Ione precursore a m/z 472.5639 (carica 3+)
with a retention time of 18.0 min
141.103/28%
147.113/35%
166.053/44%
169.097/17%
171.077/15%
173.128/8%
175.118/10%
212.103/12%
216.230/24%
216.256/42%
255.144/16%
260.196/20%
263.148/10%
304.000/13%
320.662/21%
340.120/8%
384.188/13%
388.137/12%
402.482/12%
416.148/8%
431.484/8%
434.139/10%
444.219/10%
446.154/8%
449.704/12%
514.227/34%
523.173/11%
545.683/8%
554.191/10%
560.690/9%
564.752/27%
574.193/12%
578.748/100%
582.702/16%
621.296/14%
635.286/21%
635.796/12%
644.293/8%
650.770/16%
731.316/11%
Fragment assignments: 147.11: y1 | 260.20: y2 | 263.15: b4(2+) | 320.66: b5(2+) | 449.70: b7(2+) | 514.23: b8(2+) | 578.75: b9(2+) | 635.29: b10(2+) | 388.14: internal EEE
Ranked matches:
1. RPRDDEEEELK, 99%
Theoretical neutral mass: 1414.6688 Da | Intensity explained: 37% | Backbone bonds with an ion: 6 of 10 | Protein match: Beta-catenin-like protein 1 (CTNNBL1, O62703) | Species: Bos taurus | Residues the ladder does not order: R1-D4

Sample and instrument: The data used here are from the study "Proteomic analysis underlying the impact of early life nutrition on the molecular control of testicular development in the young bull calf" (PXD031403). The origin of the sample is Bos taurus. The sample: material: testes parenchyma. The digestion used trypsin. The mass spectrometer used was Q Exactive, with HCD as the fragmentation method.